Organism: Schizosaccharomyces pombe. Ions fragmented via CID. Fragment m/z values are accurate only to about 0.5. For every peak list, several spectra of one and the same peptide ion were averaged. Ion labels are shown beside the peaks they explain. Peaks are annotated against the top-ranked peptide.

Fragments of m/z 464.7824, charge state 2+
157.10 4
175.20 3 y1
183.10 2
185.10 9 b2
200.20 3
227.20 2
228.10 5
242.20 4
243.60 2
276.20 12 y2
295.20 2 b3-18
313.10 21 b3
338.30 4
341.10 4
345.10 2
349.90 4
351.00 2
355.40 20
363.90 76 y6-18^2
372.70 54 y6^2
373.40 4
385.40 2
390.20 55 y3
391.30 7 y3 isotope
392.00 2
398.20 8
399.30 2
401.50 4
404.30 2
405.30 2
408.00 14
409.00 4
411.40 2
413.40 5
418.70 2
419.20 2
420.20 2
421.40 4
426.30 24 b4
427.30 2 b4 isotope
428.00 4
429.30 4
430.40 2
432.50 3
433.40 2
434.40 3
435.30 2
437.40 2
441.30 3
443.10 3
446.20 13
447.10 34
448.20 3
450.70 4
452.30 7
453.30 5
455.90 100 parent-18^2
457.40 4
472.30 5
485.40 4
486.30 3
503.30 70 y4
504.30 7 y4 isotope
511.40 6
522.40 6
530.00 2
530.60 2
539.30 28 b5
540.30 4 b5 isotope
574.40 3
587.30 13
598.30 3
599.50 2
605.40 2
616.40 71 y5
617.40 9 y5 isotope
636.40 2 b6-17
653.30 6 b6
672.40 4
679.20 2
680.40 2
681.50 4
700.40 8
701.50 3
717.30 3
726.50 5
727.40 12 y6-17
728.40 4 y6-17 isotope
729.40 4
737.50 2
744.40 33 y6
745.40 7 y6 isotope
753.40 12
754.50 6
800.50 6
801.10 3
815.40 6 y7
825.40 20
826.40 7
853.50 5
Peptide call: LAQLLNTR
Conf.: 0.99
Calculated mass: 927.5502 Da | Explained intensity: 63% | Backbone bonds with an ion: 7 of 7 | From protein: Uncharacterized helicase C694.02 (SPAC694.02, Q9P7T8) | Position in protein: 593-600